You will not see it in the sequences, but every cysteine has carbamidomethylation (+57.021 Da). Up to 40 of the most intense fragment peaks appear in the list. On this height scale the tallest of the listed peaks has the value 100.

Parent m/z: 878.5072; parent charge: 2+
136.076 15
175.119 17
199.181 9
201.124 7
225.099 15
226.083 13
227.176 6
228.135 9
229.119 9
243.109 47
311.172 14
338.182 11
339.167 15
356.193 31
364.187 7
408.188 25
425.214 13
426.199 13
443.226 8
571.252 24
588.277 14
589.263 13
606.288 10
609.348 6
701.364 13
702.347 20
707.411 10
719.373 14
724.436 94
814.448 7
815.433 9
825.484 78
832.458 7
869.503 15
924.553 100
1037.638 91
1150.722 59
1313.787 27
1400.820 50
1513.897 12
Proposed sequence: QNISYLIVTPPLLER (99%)
Chemical formula: C81H134N20O23 | Precursor mass error: +3.9 ppm | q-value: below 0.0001 | Protein: AMP-binding protein (GPY51_21130, A0A6L9JPI7) | Observed mass: 1755.000 Da | Stretches of unproven order: Q1-N2, P10-E14
Fragment assignments: 175.119 y1, 724.436 y6, 825.484 y7, 924.553 y8, 1037.638 y9, 1150.722 y10, 1313.787 y11, 1400.820 y12, 1513.897 y13, 243.109 b2, 356.193 b3, 443.226 b4, 606.288 b5, 719.373 b6, 832.458 b7, 707.411 y6-NH3, 225.099 b2-H2O, 226.083 b2-NH3, 338.182 b3-H2O, 339.167 b3-NH3, 425.214 b4-H2O, 426.199 b4-NH3, 588.277 b5-H2O, 589.263 b5-NH3, 701.364 b6-H2O, 702.347 b6-NH3, 815.433 b7-NH3, 869.503 precursor-H2O(2+), 199.181 LI-CO internal, 201.124 IS internal, 227.176 LI internal, 228.135 NI internal, 364.187 ISY internal, 136.076 Imm-Y

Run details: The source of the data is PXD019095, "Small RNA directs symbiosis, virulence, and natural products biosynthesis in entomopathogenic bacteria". This sample is of Photorhabdus laumondii origin. Digestion was done with trypsin. Acquired on Q Exactive.